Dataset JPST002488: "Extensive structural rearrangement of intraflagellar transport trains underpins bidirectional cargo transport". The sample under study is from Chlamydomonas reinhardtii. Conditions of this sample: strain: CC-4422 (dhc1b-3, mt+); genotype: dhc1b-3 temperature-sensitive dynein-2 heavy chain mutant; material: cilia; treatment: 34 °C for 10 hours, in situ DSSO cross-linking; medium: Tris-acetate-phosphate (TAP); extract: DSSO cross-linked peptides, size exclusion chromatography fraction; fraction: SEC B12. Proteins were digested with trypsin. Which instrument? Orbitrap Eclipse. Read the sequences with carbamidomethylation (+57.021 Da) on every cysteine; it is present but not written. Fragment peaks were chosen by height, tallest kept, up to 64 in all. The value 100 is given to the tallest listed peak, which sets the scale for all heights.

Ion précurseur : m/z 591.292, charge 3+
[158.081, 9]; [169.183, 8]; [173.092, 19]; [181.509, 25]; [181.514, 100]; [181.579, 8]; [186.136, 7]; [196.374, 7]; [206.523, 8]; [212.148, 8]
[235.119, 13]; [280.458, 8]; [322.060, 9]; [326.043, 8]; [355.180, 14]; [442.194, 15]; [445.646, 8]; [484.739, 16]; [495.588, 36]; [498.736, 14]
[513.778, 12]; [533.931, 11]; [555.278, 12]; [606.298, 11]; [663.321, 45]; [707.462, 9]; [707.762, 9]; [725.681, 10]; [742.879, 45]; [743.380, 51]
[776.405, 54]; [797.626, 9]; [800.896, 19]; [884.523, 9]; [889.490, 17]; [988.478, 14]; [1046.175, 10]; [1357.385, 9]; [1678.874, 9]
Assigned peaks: b2 = 173.092; b8^2 = 442.194; y14^3 = 495.588; b9^2 = 498.736; y10^2 = 513.778; y15^3 = 533.931; b10^2 = 555.278; y6 = 606.298; y7 = 663.321; y14^2 = 742.879; y14^2 13C = 743.380; y8 = 776.405; y9 = 889.490
Hits:
- TADPHSHHLLGGGYGPR (confidence 90%)
PTMs: none
Theoretical neutral mass: 1770.8550 Da
Cleavages seen: 7 of 16
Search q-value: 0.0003
Protein match: Uncharacterized protein (CHLRE_08g366600v5, A0A2K3DH01)
Position in protein: 299-315
Neutral mass: 1770.854 Da
Residues the ladder does not order: T1-A2, P4-H7, G12-R17